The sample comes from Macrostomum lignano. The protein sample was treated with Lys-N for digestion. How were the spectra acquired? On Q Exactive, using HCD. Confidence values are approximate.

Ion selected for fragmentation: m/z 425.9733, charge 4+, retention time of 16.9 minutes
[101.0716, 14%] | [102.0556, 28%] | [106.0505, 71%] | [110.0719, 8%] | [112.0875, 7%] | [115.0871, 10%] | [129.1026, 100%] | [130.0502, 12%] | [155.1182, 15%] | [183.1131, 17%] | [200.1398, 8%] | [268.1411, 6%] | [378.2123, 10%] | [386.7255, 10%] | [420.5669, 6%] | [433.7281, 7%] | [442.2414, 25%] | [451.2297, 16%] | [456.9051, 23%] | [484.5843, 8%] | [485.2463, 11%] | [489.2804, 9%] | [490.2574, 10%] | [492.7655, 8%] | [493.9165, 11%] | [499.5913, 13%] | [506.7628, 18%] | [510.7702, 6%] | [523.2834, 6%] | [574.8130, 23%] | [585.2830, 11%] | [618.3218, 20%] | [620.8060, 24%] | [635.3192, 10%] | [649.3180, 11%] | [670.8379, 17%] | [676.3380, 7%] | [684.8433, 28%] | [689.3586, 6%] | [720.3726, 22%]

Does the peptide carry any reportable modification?
None to report.

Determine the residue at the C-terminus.
Serine (S).

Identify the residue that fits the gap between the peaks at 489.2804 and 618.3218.
The two peaks differ by 129.0414; this matches glutamate (E), residue mass 129.0426.

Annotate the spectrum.
  106.0505 y1+ +S
  489.2804 y4+ +RQV
  618.3218 y5+ +E
  689.3586 y6+ +A
  200.1398 b2+ +KA
  378.2123 b7++
  442.2414 b8++ +Q
  506.7628 b9++ +E
  456.9051 b12+++ +AER
  499.5913 b13+++ +Q
  183.1131 b2-NH3+
  433.7281 b8-NH3++
  676.3380 b12-NH3++
  485.2463 internal AEQR
  101.0716 Imm-Q
  102.0556 Imm-E
  112.0875 Imm-R-NH3

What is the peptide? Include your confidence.
  KAAEQRAQEAERQVS 99%